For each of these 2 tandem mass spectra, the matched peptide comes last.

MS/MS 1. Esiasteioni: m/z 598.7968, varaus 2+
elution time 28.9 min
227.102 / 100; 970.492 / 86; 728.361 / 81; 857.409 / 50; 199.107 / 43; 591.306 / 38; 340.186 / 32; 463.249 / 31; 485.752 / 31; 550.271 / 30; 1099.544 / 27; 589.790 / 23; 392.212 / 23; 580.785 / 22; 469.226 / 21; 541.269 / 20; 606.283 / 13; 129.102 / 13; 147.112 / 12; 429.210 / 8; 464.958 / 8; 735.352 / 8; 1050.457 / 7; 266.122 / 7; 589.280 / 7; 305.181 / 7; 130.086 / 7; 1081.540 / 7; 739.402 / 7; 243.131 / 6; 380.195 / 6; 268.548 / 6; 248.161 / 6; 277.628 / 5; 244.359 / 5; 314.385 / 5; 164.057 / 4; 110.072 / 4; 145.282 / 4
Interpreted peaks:
* 147.112 = y1 +K
* 248.161 = y2 +T
* 305.181 = y3 +G
* 392.212 = y4 +S
* 463.249 = y5 +A
* 591.306 = y6 +Q
* 728.361 = y7 +H
* 857.409 = y8 +E
* 429.210 = y8²⁺
* 970.492 = y9 +L
* 485.752 = y9²⁺
* 1099.544 = y10 +E
* 550.271 = y10²⁺
* 227.102 = b2 +PE
* 340.186 = b3 +L
* 469.226 = b4 +E
* 606.283 = b5 +H
* 129.102 = y1-H2O
* 130.086 = y1-NH3
* 541.269 = y10-H2O²⁺
* 199.107 = a2
* 589.790 = p-H2O²⁺
* 243.131 = internal-EL
* 266.122 = internal-HQ
* 110.072 = immonium H
Sequences that fit:
  PELEHQASGTK, 0.99

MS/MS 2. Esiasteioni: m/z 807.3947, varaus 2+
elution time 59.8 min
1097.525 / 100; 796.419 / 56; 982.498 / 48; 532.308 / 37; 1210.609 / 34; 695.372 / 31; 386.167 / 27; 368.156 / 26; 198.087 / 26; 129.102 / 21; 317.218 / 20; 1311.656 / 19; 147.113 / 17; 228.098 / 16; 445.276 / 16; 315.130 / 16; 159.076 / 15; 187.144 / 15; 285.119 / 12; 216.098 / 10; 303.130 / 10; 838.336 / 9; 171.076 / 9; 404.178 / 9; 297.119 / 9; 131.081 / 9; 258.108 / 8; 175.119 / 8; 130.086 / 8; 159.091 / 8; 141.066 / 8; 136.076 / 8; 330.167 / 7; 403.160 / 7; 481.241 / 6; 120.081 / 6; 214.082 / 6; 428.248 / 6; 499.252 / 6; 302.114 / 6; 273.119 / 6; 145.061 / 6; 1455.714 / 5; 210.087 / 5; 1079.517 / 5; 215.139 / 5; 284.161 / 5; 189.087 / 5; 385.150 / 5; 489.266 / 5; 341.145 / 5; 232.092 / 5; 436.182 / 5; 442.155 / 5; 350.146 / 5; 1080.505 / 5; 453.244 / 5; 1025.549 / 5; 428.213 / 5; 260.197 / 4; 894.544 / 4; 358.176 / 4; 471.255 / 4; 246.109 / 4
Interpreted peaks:
* 147.113 = y1 +K
* 260.197 = y2 +I
* 317.218 = y3 +G
* 445.276 = y4 +Q
* 532.308 = y5 +S
* 695.372 = y6 +Y
* 796.419 = y7 +T
* 982.498 = y8 +W
* 1097.525 = y9 +D
* 1210.609 = y10 +I
* 1311.656 = y11 +T
* 1455.714 = y13 +GS
* 159.076 = b2 +AS
* 216.098 = b3 +G
* 303.130 = b4 +S
* 404.178 = b5 +T
* 129.102 = y1-H2O
* 130.086 = y1-NH3
* 428.248 = y4-NH3
* 1079.517 = y9-H2O
* 1080.505 = y9-NH3
* 141.066 = b2-H2O
* 198.087 = b3-H2O
* 285.119 = b4-H2O
* 386.167 = b5-H2O
* 499.252 = b6-H2O
* 131.081 = a2
* 145.061 = internal-SG
* 171.076 = internal-ST-H2O
* 187.144 = internal-TI-CO
* 189.087 = internal-ST
* 214.082 = internal-SGS-H2O
* 215.139 = internal-TI
* 228.098 = internal-GST-H2O
* 232.092 = internal-SGS
* 246.109 = internal-GST
* 273.119 = internal-SQG
* 302.114 = internal-DW
* 330.167 = internal-TID
* 385.150 = internal-DWT-H2O
* 403.160 = internal-DWT
* 436.182 = internal-YSQG
* 136.076 = immonium Y
* 159.091 = immonium W
Sequences that fit:
  ASGSTIDWTYSQGIK, 0.99

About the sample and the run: This one is from Homo sapiens. Peptides were fragmented with HCD.